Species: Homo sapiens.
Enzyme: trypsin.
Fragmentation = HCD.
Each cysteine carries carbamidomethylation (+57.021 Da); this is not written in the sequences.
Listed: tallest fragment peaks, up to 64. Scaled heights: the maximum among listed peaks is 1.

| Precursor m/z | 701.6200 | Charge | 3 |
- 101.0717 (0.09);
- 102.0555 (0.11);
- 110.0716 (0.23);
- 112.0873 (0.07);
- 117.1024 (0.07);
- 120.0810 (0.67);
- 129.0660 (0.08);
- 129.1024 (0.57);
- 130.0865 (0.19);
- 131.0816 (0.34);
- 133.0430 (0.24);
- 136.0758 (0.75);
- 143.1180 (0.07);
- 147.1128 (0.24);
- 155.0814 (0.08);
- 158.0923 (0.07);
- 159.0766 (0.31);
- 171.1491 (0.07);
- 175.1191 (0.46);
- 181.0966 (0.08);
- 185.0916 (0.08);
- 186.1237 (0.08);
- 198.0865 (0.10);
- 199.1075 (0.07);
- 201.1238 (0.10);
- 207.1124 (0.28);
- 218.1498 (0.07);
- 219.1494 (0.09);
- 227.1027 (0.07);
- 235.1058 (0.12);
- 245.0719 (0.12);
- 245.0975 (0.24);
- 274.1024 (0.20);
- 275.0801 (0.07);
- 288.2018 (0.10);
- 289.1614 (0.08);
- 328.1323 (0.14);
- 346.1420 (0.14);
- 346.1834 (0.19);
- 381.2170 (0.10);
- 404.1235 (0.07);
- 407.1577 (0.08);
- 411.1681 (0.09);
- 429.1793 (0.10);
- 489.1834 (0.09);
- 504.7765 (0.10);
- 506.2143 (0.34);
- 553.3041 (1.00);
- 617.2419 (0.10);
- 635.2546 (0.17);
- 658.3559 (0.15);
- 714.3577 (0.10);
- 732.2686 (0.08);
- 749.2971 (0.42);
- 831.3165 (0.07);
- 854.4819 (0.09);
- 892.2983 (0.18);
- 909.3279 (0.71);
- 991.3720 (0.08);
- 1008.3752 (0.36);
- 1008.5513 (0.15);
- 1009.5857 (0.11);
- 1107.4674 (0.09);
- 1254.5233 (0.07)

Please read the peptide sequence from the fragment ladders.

With m/z 701.6200 and charge 3+, the precursor has a neutral mass of 2101.838 Da.

In the y series, reading runs from the C-terminus and begins at water plus a proton (19.018):
y1 175.1191: +156.1013 = R
y2 289.1614: +114.0423 = N
y3 346.1834: +57.0220 = G
y4 506.2143: +160.0309 = C(+57.02)
y5 635.2546: +129.0403 = E
y6 749.2971: +114.0425 = N
y7 909.3279: +160.0308 = C(+57.02)
y9 1107.4674: +198.1395 = tentatively V + V
y10 1254.5233: +147.0559 = F
Last y -> MH+ (whole peptide): 848.32 = residues left unassigned

b series, reading in from the N-terminus, initial value a proton (1.007):
b2 159.0766: +158.0693 = maybe A + S, or G + T; order not shown
b3 274.1024: +115.0258 = D

Across the two ladders, b 274.1024 to the complement of y 1254.5233: 575.23 = residues left unassigned

Partial sequence: (158.0693 Da)D(575.23 Da)F(198.1395 Da)CNECGNR.

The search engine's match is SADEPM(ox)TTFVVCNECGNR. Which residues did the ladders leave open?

158.0693 = SA (calculated 158.069)
575.23 = EPM(ox)TT (calculated 575.226)
198.1395 = VV (calculated 198.137)
Calculated mass 2101.850 Da; observed 2101.838 Da.

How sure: 90%
Fragment annotation:
| m/z | ion |
|---|---|
| 102.0555 | E immonium |
| 112.0873 | R-17 immonium |
| 120.0810 | F immonium |
| 131.0816 | a2 |
| 133.0430 | C(cam) immonium |
| 158.0923 | y1-17 |
| 159.0766 | b2 |
| 175.1191 | y1 |
| 199.1075 | int(EP-28) |
| 227.1027 | int(EP) |
| 245.0975 | y4-17^2 |
| 274.1024 | b3 |
| 275.0801 | int(CN) |
| 289.1614 | y2 |
| 328.1323 | int(PM(ox)T-18) |
| 346.1420 | int(PM(ox)T) |
| 346.1834 | y3 |
| 404.1235 | int(CNE) |
| 489.1834 | y4-17 |
| 506.2143 | y4 |
| 617.2419 | y5-18 |
| 635.2546 | y5 |
| 732.2686 | y6-17 |
| 749.2971 | y6 |
| 831.3165 | b8-18 |
| 892.2983 | y7-17 |
| 909.3279 | y7 |
| 991.3720 | y8-17 |
| 1107.4674 | y9 |
| 1254.5233 | y10 |